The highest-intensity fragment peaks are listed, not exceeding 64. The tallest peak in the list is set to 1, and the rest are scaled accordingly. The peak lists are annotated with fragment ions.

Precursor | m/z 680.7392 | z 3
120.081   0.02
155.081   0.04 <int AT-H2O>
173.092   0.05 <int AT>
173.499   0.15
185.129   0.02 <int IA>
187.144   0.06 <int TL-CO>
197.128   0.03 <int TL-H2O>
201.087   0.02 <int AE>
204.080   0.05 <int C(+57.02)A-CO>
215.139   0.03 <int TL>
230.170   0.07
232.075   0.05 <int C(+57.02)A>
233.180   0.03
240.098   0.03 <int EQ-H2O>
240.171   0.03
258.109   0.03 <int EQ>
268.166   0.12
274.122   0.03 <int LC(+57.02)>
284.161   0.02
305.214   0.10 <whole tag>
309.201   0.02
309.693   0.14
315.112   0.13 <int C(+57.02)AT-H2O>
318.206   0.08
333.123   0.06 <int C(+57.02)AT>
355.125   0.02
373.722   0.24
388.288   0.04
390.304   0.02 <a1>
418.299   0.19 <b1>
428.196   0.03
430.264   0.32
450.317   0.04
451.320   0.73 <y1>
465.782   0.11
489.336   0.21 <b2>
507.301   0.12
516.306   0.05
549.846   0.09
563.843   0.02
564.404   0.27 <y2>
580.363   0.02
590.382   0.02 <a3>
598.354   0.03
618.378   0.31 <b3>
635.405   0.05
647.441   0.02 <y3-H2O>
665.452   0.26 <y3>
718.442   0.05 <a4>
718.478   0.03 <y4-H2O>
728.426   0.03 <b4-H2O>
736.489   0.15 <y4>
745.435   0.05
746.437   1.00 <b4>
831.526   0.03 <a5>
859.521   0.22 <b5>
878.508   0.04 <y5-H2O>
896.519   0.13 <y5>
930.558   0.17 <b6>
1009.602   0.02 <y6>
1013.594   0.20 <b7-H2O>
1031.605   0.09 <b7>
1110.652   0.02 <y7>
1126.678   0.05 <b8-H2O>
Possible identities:
1) (+304.21)-LAEQIATLC(+57.02)ATLK(+304.21) (prob. 0.99)
Modified residues: a TMTpro tag on the N-terminus, carbamidomethylation on C9 and a TMTpro tag on K13
Error: +0.6 ppm
Explained intensity: 72%
Bond coverage: 12 of 12
Protein: Syntaxin-binding protein 1 (Stxbp1, P61765)
Residues: 172-184
Species: Rattus norvegicus
Order not shown by the fragments: none

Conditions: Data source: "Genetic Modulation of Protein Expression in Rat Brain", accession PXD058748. The material is from Rattus norvegicus. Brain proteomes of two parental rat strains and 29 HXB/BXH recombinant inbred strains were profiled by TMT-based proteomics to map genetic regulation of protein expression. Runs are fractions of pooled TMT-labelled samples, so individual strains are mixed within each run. Experimental condition: material: whole brain. Digestion protease: trypsin. Note that the data were acquired on Orbitrap Fusion with HCD fragmentation.